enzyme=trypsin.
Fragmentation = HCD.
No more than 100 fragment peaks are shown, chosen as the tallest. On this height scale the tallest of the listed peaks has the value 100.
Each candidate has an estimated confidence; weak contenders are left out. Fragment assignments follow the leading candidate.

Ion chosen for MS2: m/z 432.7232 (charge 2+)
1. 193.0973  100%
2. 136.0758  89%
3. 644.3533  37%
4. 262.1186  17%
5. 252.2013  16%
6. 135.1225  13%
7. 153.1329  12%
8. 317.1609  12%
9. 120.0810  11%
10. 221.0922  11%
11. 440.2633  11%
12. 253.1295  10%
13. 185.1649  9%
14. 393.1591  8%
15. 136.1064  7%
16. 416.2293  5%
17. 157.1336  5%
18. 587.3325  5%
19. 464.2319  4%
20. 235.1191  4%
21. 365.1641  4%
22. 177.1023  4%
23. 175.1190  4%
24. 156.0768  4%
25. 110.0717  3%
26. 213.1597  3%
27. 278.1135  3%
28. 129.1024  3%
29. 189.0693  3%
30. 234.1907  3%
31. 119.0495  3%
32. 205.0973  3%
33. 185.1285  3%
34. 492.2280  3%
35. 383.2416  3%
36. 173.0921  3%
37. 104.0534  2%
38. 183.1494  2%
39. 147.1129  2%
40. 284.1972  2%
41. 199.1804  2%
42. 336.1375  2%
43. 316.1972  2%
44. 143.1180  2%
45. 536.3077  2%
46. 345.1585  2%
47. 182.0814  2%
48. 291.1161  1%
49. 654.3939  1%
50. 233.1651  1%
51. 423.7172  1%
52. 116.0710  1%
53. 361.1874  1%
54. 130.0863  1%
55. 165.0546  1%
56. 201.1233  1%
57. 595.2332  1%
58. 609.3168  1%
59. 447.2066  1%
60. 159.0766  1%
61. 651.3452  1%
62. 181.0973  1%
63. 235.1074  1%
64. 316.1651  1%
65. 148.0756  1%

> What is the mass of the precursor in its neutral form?
Mass (neutral) 863.432 Da, computed as (m/z − 1.00728) × 2.

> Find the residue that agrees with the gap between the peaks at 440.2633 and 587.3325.
Observed 147.0692, residue mass 147.0684, matched to phenylalanine (F).

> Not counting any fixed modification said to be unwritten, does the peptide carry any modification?
Yes, this peptide has a heavy SILAC label on K8.

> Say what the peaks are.
193.0973 is a2; 136.0758 is Imm-Y; 644.3533 is y6; 262.1186 is int GFG; 252.2013 is y2; 135.1225 is y1-H2O; 153.1329 is y1; 120.0810 is Imm-F; 221.0922 is b2; 440.2633 is y4; 393.1591 is int GFGM; 136.1064 is y1-NH3; 587.3325 is y5; 177.1023 is int GF-CO; 278.1135 is b3; 189.0693 is int GM; 234.1907 is y2-H2O; 205.0973 is int GF; 383.2416 is y3; 104.0534 is Imm-M; 336.1375 is int FGM; 423.7172 is prec-H2O++; 595.2332 is b6-H2O

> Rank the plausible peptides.
GYGFGMVK(+6.02)
Chance of being right: 99%
Alternative assignments: none in contention

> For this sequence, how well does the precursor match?
The error is +1.3 ppm, given a calculated m/z of 432.7226.

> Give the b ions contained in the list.
b2 and b3.

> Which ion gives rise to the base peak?
That peak, m/z 193.0973, is a2: the first 2 residues (GY), charge 1+, minus CO.

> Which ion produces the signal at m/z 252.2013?
The annotation at m/z 252.2013 is y2, which stands for the last 2 residues (VK), charge 1+.